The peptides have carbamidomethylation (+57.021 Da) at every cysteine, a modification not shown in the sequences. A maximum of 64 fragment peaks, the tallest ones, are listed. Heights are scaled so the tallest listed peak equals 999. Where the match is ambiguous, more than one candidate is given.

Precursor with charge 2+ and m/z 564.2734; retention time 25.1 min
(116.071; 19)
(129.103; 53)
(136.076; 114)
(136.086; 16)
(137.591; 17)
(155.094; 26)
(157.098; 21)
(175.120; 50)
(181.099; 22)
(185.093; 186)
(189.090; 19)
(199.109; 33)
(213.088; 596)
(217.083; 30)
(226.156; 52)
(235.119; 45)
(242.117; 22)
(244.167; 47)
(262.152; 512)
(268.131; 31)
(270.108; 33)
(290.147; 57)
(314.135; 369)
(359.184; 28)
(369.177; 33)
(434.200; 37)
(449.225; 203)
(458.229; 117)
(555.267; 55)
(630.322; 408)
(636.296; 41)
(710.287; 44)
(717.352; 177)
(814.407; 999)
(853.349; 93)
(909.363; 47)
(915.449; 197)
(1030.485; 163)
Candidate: PDTPSPVGDSR
Match confidence: firm
PTMs: none
Calculated monoisotopic mass: 1126.5255 Da
Mass error: +6.0 ppm
Share of listed intensity explained: 86%
Source protein: Stromal interaction molecule 1 (STIM1, Q13586)
Taxon: Homo sapiens
Residues the ladder does not order: P6-V7, G8-D9
Fragment assignments: internal-VG-CO 129.103 | internal-VG 157.098 | y1 175.120 | internal-TP-H2O 181.099 | a2 185.093 | internal-TP 199.109 | b2 213.088 | internal-DT 217.083 | y2 262.152 | b3 314.135 | y7++ 359.184 | internal-PVGD 369.177 | y4 434.200 | y9-H2O++ 449.225 | y9++ 458.229 | prec-H2O++ 555.267 | y6 630.322 | y7 717.352 | y8 814.407 | y9 915.449 | y10 1030.485

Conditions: Species sampled: Homo sapiens. Fragmentation mode: HCD.